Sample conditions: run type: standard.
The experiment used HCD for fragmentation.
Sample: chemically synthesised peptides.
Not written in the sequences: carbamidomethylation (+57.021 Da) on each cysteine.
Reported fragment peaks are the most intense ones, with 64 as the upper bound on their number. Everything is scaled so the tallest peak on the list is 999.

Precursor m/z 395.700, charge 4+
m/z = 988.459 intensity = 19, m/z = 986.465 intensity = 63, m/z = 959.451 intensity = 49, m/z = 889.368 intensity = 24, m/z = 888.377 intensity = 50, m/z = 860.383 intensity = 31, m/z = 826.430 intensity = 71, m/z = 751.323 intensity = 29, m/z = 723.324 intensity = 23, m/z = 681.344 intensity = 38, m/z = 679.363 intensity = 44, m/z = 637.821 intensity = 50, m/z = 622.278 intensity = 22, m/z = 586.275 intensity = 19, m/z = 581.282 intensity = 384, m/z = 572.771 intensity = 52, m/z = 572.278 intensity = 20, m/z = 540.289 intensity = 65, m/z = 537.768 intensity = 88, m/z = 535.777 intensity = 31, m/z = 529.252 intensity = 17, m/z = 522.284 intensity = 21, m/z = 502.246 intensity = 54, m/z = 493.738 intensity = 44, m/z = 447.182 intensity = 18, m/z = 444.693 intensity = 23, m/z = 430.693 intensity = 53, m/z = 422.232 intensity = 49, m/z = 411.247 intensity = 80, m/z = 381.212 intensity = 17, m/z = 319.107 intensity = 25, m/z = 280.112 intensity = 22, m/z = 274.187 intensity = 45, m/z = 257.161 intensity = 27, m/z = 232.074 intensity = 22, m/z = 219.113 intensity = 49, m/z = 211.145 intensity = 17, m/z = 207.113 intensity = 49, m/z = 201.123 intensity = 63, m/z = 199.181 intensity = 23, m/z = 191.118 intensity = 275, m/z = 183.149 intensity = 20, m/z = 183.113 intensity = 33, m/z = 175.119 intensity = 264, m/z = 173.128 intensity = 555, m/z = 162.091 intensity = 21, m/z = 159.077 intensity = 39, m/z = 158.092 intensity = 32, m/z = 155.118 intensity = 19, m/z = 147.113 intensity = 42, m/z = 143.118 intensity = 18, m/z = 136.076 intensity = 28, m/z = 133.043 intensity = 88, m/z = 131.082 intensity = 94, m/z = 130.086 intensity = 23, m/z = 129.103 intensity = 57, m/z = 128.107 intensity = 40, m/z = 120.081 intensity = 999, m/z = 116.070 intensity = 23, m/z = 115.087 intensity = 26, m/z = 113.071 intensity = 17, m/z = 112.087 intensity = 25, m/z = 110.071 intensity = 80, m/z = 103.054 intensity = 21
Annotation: y1 = 175.119 | y2 = 274.187 | y3 = 411.247 | y4 = 540.289 | y6^2 = 422.232 | y7^2 = 502.246 | y8^2 = 537.768 | y9^2 = 581.282 | y10^2 = 637.821 | y11^2 = 681.344 | b2 = 219.113 | y1-17 = 158.092 | y2-17 = 257.161 | y4-18 = 522.284 | y5-17 = 679.363 | y6-17 = 826.430 | y7-17 = 986.465 | y7-17^2 = 493.738 | y8-17^2 = 529.252 | y9-18^2 = 572.278 | y9-17^2 = 572.771 | a2 = 191.118 | int SA-28 = 131.082 | int SA = 159.077 | int SL-28 = 173.128 | int SL-18 = 183.113 | int SL = 201.123 | int AC = 232.074 | int SAC = 319.107 | Imm-H = 110.071 | Imm-R-17 = 112.087 | Imm-F = 120.081 | Imm-C(cam) = 133.043
Hits:
1. AFSLSACFREHVR (99%)
Chemical formula: C69H106N22O19S; Backbone bonds with an ion: 10 of 12; Residues the ladder does not order: A1-F2, F8-R9